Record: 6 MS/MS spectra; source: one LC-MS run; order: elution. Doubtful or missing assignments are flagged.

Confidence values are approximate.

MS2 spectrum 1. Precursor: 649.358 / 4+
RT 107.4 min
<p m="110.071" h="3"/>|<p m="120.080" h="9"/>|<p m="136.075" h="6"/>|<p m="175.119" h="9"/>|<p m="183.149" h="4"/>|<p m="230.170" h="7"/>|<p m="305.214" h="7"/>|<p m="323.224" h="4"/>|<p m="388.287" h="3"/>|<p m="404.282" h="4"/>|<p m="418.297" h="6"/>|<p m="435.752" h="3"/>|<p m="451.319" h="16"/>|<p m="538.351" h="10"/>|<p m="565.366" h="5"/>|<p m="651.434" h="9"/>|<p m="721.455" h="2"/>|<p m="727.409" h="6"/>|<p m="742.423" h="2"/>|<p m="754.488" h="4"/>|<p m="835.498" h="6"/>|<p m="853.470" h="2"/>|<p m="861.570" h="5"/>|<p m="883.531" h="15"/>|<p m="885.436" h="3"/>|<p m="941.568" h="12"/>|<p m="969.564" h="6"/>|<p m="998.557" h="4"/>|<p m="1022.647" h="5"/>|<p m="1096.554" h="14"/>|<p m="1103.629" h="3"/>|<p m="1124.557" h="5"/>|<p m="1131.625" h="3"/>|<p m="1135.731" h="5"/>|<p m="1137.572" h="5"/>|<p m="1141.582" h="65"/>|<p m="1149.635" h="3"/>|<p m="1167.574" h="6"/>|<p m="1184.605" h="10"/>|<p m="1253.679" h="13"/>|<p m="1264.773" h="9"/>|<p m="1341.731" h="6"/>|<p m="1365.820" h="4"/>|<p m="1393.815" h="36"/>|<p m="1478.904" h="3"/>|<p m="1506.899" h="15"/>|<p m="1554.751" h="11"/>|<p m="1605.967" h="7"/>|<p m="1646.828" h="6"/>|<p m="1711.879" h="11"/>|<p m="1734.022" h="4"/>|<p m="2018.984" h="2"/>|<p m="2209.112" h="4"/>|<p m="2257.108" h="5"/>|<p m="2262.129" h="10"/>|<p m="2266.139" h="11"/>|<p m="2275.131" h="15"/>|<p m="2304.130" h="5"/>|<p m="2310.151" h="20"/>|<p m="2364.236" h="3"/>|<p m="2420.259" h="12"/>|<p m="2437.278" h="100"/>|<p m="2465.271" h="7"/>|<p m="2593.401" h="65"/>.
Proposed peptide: [TMTpro]-LFVGNLPADITEDEFK[TMTpro]R plus a sodium ion in place of a proton (+21.982 Da), site not determined
Probability correct: 90%
Source protein: Splicing factor, proline- and glutamine-rich (Sfpq, Q8VIJ6) | Residues: 291-307
Interpreted peaks: y1 = 175.119, y3 = 754.488, y4 = 883.531, y5 = 998.557, y8 = 1341.731, y11 = 1646.828, b1 = 418.297, b2 = 565.366, b4 = 721.455, b5 = 835.498, b9 = 1253.679, b13 = 1711.879, immonium F = 120.080, cleaved tag = 305.214

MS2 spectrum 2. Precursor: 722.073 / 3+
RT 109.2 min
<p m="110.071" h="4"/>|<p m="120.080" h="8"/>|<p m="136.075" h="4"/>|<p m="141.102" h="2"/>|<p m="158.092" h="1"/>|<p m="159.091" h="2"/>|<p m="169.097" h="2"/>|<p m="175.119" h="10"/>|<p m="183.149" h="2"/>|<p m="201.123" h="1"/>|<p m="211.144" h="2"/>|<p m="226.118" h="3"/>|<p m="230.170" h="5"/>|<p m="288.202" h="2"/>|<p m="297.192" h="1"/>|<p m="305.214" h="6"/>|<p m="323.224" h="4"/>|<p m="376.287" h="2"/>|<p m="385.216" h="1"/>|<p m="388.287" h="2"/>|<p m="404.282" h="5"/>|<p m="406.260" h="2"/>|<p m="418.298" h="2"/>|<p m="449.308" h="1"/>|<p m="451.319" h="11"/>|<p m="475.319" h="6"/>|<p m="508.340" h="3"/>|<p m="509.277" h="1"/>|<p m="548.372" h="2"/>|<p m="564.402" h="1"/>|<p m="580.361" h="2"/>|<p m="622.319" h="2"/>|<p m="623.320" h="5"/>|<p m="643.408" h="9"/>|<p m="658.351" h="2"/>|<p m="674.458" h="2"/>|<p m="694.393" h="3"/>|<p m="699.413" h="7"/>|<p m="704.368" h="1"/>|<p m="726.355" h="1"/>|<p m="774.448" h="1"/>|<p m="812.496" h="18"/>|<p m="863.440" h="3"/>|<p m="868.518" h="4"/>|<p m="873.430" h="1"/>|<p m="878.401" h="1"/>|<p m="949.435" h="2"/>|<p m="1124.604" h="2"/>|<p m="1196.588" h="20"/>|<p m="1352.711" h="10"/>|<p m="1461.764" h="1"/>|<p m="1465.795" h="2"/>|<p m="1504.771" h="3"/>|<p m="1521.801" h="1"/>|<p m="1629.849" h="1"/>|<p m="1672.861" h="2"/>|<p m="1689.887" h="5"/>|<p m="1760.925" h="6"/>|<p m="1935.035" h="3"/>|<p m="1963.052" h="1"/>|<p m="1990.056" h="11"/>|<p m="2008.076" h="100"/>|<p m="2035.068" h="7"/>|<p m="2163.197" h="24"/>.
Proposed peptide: [TMTpro]-VAPAPAGVFTDIPISNIR with a sodium ion in place of a proton (+21.982 Da) (unlocalised)
Probability correct: 40%
Interpreted peaks: y1 = 175.119, y2 = 288.202, y6 = 699.413, y7 = 812.496, y14 = 1521.801, y16 = 1689.887, y17 = 1760.925, b1 = 404.282, b2 = 475.319, b4 = 643.408, b7 = 868.518, b11 = 1352.711, b12 = 1465.795, y1-NH3 = 158.092, y3-NH3 = 385.216, y13-NH3^2 = 704.368, y14-NH3 = 1504.771, y16-NH3 = 1672.861, a1 = 376.287, int(PAG) = 226.118, immonium F = 120.080, cleaved tag = 305.214

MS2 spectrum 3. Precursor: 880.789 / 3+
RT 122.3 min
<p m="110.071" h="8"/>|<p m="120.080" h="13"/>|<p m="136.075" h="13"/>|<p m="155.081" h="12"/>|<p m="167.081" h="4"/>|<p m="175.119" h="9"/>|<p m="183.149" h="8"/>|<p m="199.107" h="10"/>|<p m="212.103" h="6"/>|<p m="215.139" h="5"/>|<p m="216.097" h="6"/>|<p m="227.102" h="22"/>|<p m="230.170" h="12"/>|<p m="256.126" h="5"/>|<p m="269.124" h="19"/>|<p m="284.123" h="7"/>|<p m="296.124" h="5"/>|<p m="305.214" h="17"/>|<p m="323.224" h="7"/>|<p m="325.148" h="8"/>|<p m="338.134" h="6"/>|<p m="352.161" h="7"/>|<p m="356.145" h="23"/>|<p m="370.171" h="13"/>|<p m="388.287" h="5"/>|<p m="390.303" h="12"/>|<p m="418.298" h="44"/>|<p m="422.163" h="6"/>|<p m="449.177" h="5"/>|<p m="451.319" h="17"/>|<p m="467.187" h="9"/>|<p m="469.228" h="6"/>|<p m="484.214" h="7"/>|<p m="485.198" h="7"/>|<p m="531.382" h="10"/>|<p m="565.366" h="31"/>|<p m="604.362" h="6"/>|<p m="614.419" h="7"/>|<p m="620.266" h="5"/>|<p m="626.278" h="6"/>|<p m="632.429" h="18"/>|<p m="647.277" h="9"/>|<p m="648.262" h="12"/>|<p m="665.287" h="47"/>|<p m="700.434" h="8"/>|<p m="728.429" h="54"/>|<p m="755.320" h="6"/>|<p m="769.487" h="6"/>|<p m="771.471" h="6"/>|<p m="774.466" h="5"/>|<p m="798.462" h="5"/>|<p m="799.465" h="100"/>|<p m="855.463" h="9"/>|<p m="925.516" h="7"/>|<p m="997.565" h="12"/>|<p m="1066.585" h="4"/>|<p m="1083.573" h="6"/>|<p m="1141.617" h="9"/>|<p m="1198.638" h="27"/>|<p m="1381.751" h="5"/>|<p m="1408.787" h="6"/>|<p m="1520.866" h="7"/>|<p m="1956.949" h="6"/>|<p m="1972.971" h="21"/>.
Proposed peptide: [TMTpro]-LFYAPTSGGPEELVPIPGNTNY
Probability correct: 90%
Modified residues: a TMTpro tag on the N-terminus | Molecular formula: C116[13C]7H183N25[15N]2O37 | Source protein: Collagen alpha-1(XII) chain (Col12a1, Q60847) | Residues: 1878-1899 | Order not fixed by the main ion series: P5-T6, S7-G8, P10-I16, P17-T20, N21-Y22
Interpreted peaks: y2 = 296.124, y6 = 665.287, b1 = 418.298, b2 = 565.366, b3 = 728.429, b4 = 799.465, b6 = 997.565, b8 = 1141.617, b9 = 1198.638, y6-H2O = 647.277, y6-NH3 = 648.262, b7-H2O = 1066.585, a1 = 390.303, a3 = 700.434, a4 = 771.471, int(GP) = 155.081, int(PT) = 199.107, int(GGP) = 212.103, int(NT) = 216.097, int(PE) = 227.102, int(PGN) = 269.124, int(GPE) = 284.123, int(PEE-H2O) = 338.134, int(PEE) = 356.145, int(PGNT) = 370.171, int(PEEL) = 469.228, int(PGNTN) = 484.214, immonium F = 120.080, immonium Y = 136.075, cleaved tag = 305.214

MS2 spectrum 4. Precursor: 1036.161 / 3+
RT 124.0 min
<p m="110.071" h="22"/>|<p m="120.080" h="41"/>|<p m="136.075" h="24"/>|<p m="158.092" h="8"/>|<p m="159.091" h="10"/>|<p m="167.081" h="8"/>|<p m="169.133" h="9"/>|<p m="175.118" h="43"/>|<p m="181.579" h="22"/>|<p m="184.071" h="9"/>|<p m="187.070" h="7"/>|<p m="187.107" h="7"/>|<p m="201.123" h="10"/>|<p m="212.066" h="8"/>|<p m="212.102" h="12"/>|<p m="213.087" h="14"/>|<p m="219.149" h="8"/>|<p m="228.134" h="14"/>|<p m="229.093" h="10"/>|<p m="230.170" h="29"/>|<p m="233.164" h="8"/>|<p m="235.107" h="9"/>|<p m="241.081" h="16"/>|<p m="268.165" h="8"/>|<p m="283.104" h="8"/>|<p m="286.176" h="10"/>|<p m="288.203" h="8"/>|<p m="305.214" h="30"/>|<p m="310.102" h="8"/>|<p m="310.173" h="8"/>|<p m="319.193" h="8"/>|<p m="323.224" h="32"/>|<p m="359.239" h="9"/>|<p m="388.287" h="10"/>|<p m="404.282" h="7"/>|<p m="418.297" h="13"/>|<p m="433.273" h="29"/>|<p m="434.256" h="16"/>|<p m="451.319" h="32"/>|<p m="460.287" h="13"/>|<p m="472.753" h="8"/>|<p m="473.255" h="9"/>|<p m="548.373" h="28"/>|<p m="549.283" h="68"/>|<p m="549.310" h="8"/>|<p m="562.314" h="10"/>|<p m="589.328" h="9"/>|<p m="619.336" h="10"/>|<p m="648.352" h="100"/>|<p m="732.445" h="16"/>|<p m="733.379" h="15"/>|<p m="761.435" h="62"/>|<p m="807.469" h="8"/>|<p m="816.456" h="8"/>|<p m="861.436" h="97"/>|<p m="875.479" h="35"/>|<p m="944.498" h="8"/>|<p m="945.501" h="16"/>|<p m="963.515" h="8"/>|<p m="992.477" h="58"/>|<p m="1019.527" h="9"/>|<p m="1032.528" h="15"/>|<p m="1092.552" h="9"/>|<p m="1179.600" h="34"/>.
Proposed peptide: [TMTpro]-QEGNQMVEESFVEDFSEQVETAIR at M+1
Probability correct: 99%
Modified residues: a TMTpro tag on the N-terminus | Molecular formula: C126[13C]7H206N32[15N]2O49S | Source protein: Midasin (Mdn1, A2ANY6) | Residues: 4480-4503 | Order not fixed by the main ion series: V7-D14, Q18-V19
Interpreted peaks: y1 = 175.118, y2 = 288.203, y3 = 359.239, y4 = 460.287, y5 = 589.328, y7 = 816.456, y8 = 945.501, y8^2 = 473.255, y9 = 1032.528, y10 = 1179.600, b1 = 433.273, b2 = 562.314, b3 = 619.336, b4 = 733.379, b5 = 861.436, b6 = 992.477, y1-NH3 = 158.092, int(TAI-H2O) = 268.165, int(TAI) = 286.176, immonium F = 120.080, cleaved tag = 305.214

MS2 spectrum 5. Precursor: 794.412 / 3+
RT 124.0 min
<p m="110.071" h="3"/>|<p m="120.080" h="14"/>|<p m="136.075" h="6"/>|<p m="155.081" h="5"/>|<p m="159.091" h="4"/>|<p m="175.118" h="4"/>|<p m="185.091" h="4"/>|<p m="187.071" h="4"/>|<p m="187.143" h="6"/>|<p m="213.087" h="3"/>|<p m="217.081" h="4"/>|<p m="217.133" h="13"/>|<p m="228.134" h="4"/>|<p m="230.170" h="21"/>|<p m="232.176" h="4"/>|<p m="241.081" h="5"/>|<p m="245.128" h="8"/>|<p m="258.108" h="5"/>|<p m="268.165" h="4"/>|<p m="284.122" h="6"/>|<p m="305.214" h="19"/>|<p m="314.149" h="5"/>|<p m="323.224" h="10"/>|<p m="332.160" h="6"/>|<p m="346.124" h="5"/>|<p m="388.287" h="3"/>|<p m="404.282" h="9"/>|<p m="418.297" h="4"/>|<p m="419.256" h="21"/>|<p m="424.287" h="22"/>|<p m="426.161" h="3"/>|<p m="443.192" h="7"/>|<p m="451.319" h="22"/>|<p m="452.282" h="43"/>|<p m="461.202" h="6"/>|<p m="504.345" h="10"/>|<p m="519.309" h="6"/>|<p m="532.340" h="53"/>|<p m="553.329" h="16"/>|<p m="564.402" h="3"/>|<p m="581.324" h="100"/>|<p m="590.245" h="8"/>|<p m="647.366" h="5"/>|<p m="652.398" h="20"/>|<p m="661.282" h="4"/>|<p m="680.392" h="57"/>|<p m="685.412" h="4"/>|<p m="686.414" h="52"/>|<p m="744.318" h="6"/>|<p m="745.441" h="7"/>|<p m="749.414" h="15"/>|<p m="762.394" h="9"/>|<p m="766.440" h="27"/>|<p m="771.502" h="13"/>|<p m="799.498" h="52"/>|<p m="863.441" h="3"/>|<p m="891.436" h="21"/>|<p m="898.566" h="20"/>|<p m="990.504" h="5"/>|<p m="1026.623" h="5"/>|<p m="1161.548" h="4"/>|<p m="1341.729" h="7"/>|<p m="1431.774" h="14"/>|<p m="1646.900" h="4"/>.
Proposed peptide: [TMTpro]-NLPGLVQEGEPFSEEATLF
Probability correct: 90%
Modified residues: a TMTpro tag on the N-terminus | Molecular formula: C102[13C]7H166N22[15N]2O35 | Source protein: Staphylococcal nuclease domain-containing protein 1 (Snd1, Q78PY7) | Residues: 566-584 | Order not fixed by the main ion series: P3-G4, E8-E10, P11-F19
Interpreted peaks: b1 = 419.256, b2 = 532.340, b4 = 686.414, b5 = 799.498, b6 = 898.566, b7 = 1026.623, b10 = 1341.729, a2 = 504.345, a5 = 771.502, int(LPG) = 268.165, int(GEP) = 284.122, int(PFS-H2O) = 314.149, int(PFS) = 332.160, int(SEE) = 346.124, int(EPFS) = 461.202, int(PFSEE) = 590.245, int(PFSEEA) = 661.282, immonium F = 120.080, cleaved tag = 305.214

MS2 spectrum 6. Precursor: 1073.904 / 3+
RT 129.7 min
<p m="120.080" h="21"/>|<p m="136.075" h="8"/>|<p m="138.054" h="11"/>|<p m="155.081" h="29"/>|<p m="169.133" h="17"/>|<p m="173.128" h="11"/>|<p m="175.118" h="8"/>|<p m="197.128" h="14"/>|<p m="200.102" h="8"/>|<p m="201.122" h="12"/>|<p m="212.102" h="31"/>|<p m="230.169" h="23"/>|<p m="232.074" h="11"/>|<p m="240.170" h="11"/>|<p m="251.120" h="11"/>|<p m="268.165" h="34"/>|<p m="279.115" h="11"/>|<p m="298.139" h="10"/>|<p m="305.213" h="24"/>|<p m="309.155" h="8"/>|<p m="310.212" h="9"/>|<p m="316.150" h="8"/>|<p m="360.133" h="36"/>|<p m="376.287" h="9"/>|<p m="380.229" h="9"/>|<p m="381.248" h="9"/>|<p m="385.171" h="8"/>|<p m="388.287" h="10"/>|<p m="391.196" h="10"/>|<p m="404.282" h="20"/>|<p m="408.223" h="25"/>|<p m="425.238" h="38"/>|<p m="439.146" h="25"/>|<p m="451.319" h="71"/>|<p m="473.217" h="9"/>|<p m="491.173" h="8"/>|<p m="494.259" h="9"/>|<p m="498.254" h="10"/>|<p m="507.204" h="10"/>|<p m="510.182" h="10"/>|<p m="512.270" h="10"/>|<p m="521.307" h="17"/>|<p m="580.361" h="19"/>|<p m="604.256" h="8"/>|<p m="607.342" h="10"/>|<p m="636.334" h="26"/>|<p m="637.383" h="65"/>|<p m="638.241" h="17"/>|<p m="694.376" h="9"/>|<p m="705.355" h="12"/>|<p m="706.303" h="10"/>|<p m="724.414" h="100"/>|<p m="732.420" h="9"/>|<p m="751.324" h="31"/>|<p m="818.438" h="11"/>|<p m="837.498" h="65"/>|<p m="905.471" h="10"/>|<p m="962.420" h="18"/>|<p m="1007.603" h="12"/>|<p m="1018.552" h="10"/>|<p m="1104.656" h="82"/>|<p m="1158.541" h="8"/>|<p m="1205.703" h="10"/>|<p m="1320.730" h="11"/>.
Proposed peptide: FMC[Carbamidomethyl]AQLPNPVLDSISIIDTPGILSGEK[TMTpro]
Probability correct: 99%
Modified residues: carbamidomethylation on C3 and a TMTpro tag on K27 | Molecular formula: C137[13C]7H236N32[15N]2O44S2 | Source protein: EH domain-containing protein 1 (Ehd1, Q9WVK4) | Residues: 136-162 | Order not fixed by the main ion series: F1-M2, P7-N8, P9-V10, L11-I17, G21-I22
Interpreted peaks: y1 = 451.319, y2 = 580.361, y3 = 637.383, y4 = 724.414, y5 = 837.498, y7 = 1007.603, y8 = 1104.656, y9 = 1205.703, y10 = 1320.730, b2 = 279.115, b3 = 439.146, b4 = 510.182, b5 = 638.241, b6 = 751.324, b8 = 962.420, b10 = 1158.541, a2 = 251.120, int(PG) = 155.081, int(PV-CO) = 169.133, int(SI-CO) = 173.128, int(PV) = 197.128, int(AQ) = 200.102, int(SI) = 201.122, int(PN) = 212.102, int(C[Carbamidomethyl]A) = 232.074, int(PGI) = 268.165, int(LDS-H2O) = 298.139, int(PNP) = 309.155, int(PVL) = 310.212, int(LDS) = 316.150, int(C[Carbamidomethyl]AQ) = 360.133, int(PGIL) = 381.248, int(PNPV) = 408.223, int(PVLD) = 425.238, int(C[Carbamidomethyl]AQL) = 473.217, int(MC[Carbamidomethyl]AQ) = 491.173, int(PVLDS) = 512.270, int(PNPVL) = 521.307, int(PNPVLD) = 636.334, immonium F = 120.080, cleaved tag = 305.213

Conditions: The sample was taken from Mus musculus. Cell lysis in SDS/TEAB, S-trap trypsin digestion, TMTpro labelling, basic pH fractionation into 12 concatenated fractions; part analysed as total proteome, rest Fe-NTA phosphopeptide enriched; nanoLC C18 120 min gradient, Orbitrap Eclipse DDA. Recorded for this sample: material: chondrocytes; extract: total protein (unenriched); fraction: 10. Proteins were cut into peptides with trypsin.